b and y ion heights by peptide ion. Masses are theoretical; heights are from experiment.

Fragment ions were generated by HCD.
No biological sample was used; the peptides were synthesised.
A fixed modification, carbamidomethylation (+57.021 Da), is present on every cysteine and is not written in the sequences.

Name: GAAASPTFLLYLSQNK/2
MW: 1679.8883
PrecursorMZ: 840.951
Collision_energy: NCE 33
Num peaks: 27
129.07 29 b2
136.07 4 imm Y
147.11 6 y1
200.10 100 b3
261.16 25 y2
271.14 26 b4
358.17 26 b5
389.21 11 y3
455.22 2 b6
476.25 68 y4
556.27 2 b7
589.33 45 y5
662.37 7 y11++
703.34 2 b8
705.89 1 y12++
741.40 1 y13++
752.39 69 y6
816.43 2 b9
865.48 52 y7
929.51 1 b10
978.56 35 y8
1092.57 2 b11
1125.63 28 y9
1226.68 19 y10
1323.73 95 y11
1410.76 28 y12
1481.80 5 y13

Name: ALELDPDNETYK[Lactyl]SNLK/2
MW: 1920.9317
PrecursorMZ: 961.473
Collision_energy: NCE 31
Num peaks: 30
147.11 8 y1
185.13 100 b2
260.20 6 y2
314.17 72 b3
374.24 7 y3
427.26 9 b4
461.27 26 y4
527.77 1 y8++
542.28 12 b5
639.33 1 b6
642.31 1 y10++
661.39 19 y5
690.84 16 y11++
731.34 1 b12++
748.35 1 y12++
804.89 1 y13++
824.45 14 y6
868.40 1 b8
888.42 1 b15++
925.50 13 y7
997.45 1 b9
1054.54 8 y8
1098.49 1 b10
1168.58 8 y9
1283.61 5 y10
1380.66 57 y11
1461.67 1 b12
1495.69 17 y12
1608.78 4 y13
1737.82 1 y14

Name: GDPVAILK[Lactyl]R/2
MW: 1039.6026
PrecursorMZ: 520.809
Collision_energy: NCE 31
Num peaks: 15
173.06 7 b2
175.12 24 y1
270.11 18 b3
301.21 2 y4++
369.18 3 b4
375.24 10 y2
434.78 47 y7++
440.21 7 b5
488.32 28 y3
553.30 3 b6
601.40 34 y4
672.44 100 y5
771.51 18 y6
866.50 1 b8
868.56 8 y7

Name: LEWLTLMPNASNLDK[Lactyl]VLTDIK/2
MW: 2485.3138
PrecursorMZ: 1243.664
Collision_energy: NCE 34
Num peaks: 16
147.11 15 y1
243.13 43 b2
260.20 34 y2
429.21 45 b3
476.27 24 y4
542.30 21 b4
589.36 37 y5
643.34 22 b5
688.42 20 y6
756.43 13 b6
888.54 21 y7
1116.65 12 y9
1317.73 17 y11
1388.76 18 y12
1599.86 100 y14
1730.90 13 y15

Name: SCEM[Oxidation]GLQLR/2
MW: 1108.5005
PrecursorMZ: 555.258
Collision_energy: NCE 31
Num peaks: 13
175.12 56 y1
288.20 35 y2
293.69 1 y5++
367.20 6 y6++
416.26 49 y3
431.73 3 y7++
524.15 1 b4
529.35 18 y4
581.17 4 b5
586.37 100 y5
733.40 51 y6
862.45 73 y7
1022.48 1 y8

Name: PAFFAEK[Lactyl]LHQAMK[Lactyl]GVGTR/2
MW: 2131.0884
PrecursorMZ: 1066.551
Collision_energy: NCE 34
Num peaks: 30
169.10 30 b2
175.12 18 y1
316.17 41 b3
333.19 11 y3
432.26 4 y4
463.23 13 b4
489.28 20 y5
534.27 17 b5
578.80 5 y10++
663.31 19 b6
689.39 13 y6
735.40 3 y12++
799.92 5 y13++
820.43 17 y7
835.44 11 y14++
863.43 23 b7
891.47 37 y8
908.97 13 y15++
976.51 10 b8
982.51 9 y16++
1019.53 47 y9
1113.57 11 b9
1156.59 100 y10
1241.63 8 b10
1269.67 55 y11
1312.67 7 b11
1469.79 34 y12
1598.83 26 y13
1669.87 22 y14
1816.94 8 y15

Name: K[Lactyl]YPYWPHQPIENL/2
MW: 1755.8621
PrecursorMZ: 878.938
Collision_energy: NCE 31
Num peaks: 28
132.10 15 y1
246.14 25 y2
364.19 100 b2
375.19 16 y3
425.72 2 y7++
454.22 27 b6++
461.24 18 b3
488.27 7 y4
567.29 11 y9++
585.32 87 y5
586.78 6 b8++
624.30 6 b4
713.38 29 y6
756.37 4 b11++
778.88 6 y12++
810.38 44 b5
813.39 6 b12++
850.44 12 y7
907.43 2 b6
947.49 91 y8
1133.57 14 y9
1172.55 11 b8
1269.61 17 b9
1296.64 23 y10
1382.69 2 b10
1393.69 45 y11
1511.73 2 b11
1556.75 2 y12

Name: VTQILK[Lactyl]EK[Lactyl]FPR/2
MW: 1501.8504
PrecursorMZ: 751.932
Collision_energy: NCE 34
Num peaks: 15
175.12 19 y1
201.12 13 b2
272.17 29 y2
329.18 19 b3
419.24 17 y3
442.27 12 b4
474.76 2 y6++
531.30 4 y7++
619.36 22 y4
748.40 40 y5
884.51 2 b7
948.51 100 y6
1061.60 90 y7
1174.68 48 y8
1302.74 12 y9

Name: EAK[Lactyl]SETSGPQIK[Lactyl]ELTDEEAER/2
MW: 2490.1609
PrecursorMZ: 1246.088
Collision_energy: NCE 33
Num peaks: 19
175.12 23 y1
304.16 8 y2
375.20 27 y3
401.20 45 b3
488.24 8 b4
504.24 21 y4
633.28 45 y5
748.31 26 y6
815.40 8 y13++
849.36 54 y7
962.44 49 y8
1091.49 60 y9
1291.60 100 y10
1404.69 35 y11
1532.74 7 y12
1629.80 63 y13
1686.82 43 y14
1773.85 33 y15
1874.90 21 y16

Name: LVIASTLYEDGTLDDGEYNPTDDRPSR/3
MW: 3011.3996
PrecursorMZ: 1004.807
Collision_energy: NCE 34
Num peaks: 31
175.12 30 y1
213.16 100 b2
258.16 4 y4++
315.67 4 y5++
326.24 27 b3
359.20 29 y3
397.28 14 b4
472.23 7 y8++
515.30 52 y4
529.25 4 y9++
585.36 3 b6
610.79 8 y10++
630.33 53 y5
703.82 66 y12++
761.33 40 y13++
818.85 6 y14++
875.39 6 y15++
943.46 8 y8
954.42 86 y17++
1011.94 21 y18++
1057.50 3 y9
1076.46 14 y19++
1157.99 44 y20++
1214.53 16 y21++
1220.57 6 y10
1265.05 9 y22++
1308.57 20 y23++
1344.09 22 y24++
1400.63 11 y25++
1406.63 19 y12
1521.66 4 y13

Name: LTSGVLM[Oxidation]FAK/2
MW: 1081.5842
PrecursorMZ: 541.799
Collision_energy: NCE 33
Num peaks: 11
147.11 20 y1
215.14 81 b2
218.15 15 y2
362.71 2 y6++
365.22 27 y3
512.25 25 y4
625.34 52 y5
724.41 9 y6
781.43 35 y7
868.46 100 y8
969.51 27 y9

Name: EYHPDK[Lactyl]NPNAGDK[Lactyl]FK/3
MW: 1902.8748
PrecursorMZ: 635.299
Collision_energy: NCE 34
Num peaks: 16
147.11 40 y1
294.18 22 y2
430.17 52 b3
474.74 47 y8++
494.30 35 y3
609.32 12 y4
642.25 9 b5
666.35 75 y5
737.38 100 y6
737.86 3 y12++
806.39 4 y13++
842.37 29 b6
851.43 44 y7
948.48 29 y8
956.41 69 b7
1167.51 10 b9

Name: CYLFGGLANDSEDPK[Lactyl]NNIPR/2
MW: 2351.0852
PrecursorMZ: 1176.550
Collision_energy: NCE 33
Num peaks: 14
175.12 27 y1
272.17 40 y2
385.26 6 y3
499.30 6 y4
613.34 8 y5
856.42 4 y15++
910.51 100 y7
1025.54 10 y8
1154.58 4 y9
1241.61 16 y10
1356.64 9 y11
1470.68 6 y12
1541.72 12 y13
1711.82 7 y15